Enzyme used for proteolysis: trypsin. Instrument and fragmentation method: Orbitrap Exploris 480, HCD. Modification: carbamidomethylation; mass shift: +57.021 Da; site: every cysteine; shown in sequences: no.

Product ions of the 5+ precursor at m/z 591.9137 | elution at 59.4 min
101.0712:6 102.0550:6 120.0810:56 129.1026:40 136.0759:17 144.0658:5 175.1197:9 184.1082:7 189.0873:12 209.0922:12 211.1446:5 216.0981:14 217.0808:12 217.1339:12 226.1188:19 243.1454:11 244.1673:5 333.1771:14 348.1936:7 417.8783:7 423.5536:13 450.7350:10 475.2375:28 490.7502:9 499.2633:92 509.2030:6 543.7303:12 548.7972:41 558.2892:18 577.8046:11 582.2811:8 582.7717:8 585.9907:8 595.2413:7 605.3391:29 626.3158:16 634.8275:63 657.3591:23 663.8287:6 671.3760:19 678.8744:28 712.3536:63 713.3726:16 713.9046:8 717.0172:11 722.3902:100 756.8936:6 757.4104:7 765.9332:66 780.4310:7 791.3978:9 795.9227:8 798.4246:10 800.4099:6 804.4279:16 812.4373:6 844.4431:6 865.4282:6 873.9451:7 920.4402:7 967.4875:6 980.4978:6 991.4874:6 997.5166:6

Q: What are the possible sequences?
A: SQQARQVKNNNPFSFLVPPQESQRR
Posterior probability: 0.99

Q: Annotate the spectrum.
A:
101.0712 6 Imm-Q
102.0550 6 Imm-E
120.0810 56 Imm-F
129.1026 40 none
136.0759 17 none
144.0658 5 none
175.1197 9 y1+
184.1082 7 none
189.0873 12 int. ES-CO
209.0922 12 none
211.1446 5 none
216.0981 14 b2+
217.0808 12 int. ES
217.1339 12 none
226.1188 19 int. PQ
243.1454 11 int. KN
244.1673 5 none
333.1771 14 y8+++
348.1936 7 int. SFL
417.8783 7 none
423.5536 13 b11+++
450.7350 10 y7++
475.2375 28 none
490.7502 9 y8-NH3++
499.2633 92 y8++
509.2030 6 none
543.7303 12 none
548.7972 41 y9++
558.2892 18 none
577.8046 11 b10++
582.2811 8 none
582.7717 8 none
585.9907 8 none
595.2413 7 none
605.3391 29 y10++
626.3158 16 b11-NH3++
634.8275 63 b11++
657.3591 23 none
663.8287 6 none
671.3760 19 none
678.8744 28 y11++
712.3536 63 none
713.3726 16 none
713.9046 8 none
717.0172 11 none
722.3902 100 y12++
756.8936 6 b13++
757.4104 7 none
765.9332 66 none
780.4310 7 none
791.3978 9 b14-H2O++
795.9227 8 y13++
798.4246 10 b7+
800.4099 6 b14++
804.4279 16 none
812.4373 6 none
844.4431 6 y14++
865.4282 6 b15-NH3++
873.9451 7 b15++
920.4402 7 none
967.4875 6 none
980.4978 6 y8-NH3+
991.4874 6 none
997.5166 6 y8+

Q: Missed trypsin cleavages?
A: Cleavage was missed after R5, K8 and R24, for a total of 3.